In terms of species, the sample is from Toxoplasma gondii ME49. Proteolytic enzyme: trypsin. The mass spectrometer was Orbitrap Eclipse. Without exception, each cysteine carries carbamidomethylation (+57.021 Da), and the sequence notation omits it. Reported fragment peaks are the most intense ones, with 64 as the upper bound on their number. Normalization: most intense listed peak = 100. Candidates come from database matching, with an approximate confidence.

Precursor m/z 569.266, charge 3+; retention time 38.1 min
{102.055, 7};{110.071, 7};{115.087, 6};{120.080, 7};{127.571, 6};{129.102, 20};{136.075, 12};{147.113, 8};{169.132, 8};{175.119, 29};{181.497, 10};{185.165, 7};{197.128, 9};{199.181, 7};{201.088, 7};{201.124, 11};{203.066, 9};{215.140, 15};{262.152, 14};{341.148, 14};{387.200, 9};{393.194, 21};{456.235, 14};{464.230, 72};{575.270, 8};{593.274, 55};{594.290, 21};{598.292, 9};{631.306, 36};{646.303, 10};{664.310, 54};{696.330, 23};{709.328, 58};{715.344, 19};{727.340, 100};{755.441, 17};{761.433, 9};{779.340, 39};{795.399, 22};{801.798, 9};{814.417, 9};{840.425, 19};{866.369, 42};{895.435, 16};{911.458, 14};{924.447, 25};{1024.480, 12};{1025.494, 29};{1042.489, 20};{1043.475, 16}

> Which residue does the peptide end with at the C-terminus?
R = arginine.

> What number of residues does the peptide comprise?
Peptide length = 16 residues.

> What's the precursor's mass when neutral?
1704.776 Da = 3 × (m/z − 1.00728).

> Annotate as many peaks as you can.
175.119: y1 +R; 262.152: y2 +S; 393.194: y3 +M; 464.230: y4 +A; 593.274: y5 +E; 664.310: y6 +A; 779.340: y7 +D; 866.369: y8 +S; 387.200: b3 +ETR; 727.340: b7; 840.425: b8 +L; 1042.489: b10 +SD; 646.303: y6-H2O; 709.328: b7-H2O; 1024.480: b10-H2O; 102.055: a1; 201.088: int(AE); 201.124: int(LS); 203.066: int(SD); 341.148: int(PGAD)

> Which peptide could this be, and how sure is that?
ETRPGADLSDAEAMSR (confident)

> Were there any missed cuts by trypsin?
No.

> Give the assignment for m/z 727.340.
m/z 727.340 corresponds to b7, i.e. the first 7 residues (ETRPGAD), charge 1+.

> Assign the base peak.
That's b7 at m/z 727.340, in other words the first 7 residues (ETRPGAD), charge 1+.